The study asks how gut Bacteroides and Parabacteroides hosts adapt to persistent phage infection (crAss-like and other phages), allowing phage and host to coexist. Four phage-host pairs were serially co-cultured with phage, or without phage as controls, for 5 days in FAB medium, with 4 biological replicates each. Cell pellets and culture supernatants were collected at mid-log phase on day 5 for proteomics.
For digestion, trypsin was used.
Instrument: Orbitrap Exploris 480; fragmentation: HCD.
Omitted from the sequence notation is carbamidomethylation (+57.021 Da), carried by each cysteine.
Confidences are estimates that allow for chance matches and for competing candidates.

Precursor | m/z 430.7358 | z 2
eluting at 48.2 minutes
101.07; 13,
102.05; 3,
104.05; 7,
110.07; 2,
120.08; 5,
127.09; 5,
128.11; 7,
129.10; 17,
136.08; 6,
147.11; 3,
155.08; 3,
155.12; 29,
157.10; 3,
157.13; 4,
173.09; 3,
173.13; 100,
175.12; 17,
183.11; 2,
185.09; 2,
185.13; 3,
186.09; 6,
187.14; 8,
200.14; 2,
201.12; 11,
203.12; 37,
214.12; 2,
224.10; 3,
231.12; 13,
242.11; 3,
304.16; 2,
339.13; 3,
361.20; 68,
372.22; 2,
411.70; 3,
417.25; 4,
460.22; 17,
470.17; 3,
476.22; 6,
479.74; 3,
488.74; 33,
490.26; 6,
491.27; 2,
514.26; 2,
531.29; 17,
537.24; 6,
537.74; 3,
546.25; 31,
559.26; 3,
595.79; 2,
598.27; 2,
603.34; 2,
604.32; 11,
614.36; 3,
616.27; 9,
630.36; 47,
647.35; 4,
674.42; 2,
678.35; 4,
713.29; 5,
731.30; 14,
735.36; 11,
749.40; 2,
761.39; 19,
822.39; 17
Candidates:
1. VMVNIER - 0.99
PTMs: none | Elemental formula: C36H65N11O11S | Share of listed intensity explained: 24% | Neutral mass: 859.457 Da | Order not shown by the fragments: none
Ions assigned:
m/z 102.05: imm. E
m/z 104.05: imm. M
m/z 175.12: y1
m/z 203.12: a2
m/z 231.12: b2
m/z 304.16: y2
m/z 417.25: y3
m/z 514.26: y4-NH3
m/z 531.29: y4
m/z 630.36: y5
m/z 761.39: y6